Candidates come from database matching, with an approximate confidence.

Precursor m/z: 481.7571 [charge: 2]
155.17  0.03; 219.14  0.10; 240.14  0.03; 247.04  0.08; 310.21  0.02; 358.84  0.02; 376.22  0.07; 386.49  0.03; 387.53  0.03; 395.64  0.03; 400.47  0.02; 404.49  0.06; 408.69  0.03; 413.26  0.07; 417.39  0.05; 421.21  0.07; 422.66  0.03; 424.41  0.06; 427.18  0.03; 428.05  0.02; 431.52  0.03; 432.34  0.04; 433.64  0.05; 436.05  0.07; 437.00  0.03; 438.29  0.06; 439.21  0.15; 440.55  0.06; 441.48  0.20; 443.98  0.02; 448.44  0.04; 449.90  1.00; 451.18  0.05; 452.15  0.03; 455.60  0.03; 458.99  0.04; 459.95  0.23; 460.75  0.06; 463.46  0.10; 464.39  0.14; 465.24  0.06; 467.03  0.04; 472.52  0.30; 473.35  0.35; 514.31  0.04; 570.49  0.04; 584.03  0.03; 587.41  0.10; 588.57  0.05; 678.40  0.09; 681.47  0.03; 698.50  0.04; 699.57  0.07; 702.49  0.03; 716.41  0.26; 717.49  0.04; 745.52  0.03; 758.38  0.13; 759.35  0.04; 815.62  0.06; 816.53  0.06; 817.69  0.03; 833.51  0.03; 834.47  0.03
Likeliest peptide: M(+15.99)VEGRLNK (prob. 0.98)
PTMs: oxidation on M1
Monoisotopic mass: 961.5015 Da
Precursor error: -1.9 ppm
Intensity explained: 15%
Protein match: Elongation factor Ts (tsf, P80700)
Residues: 226-233
Taxon: Bacillus subtilis
Neutral mass: 961.500 Da
Peak annotations: 587.41 is y5, 716.41 is y6, 376.22 is b3, 702.49 is b6, 816.53 is b7, 698.50 is y6-H2O, 219.14 is a2, 588.57 is y5 isotope, 717.49 is y6 isotope, 817.69 is b7 isotope

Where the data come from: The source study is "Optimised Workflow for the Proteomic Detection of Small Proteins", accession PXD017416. Taxon: Bacillus subtilis subsp. subtilis str. 168. The peptides result from digestion with trypsin. The spectra were recorded with CID fragmentation. Fragment masses are of low resolution, good to about 0.5 m/z.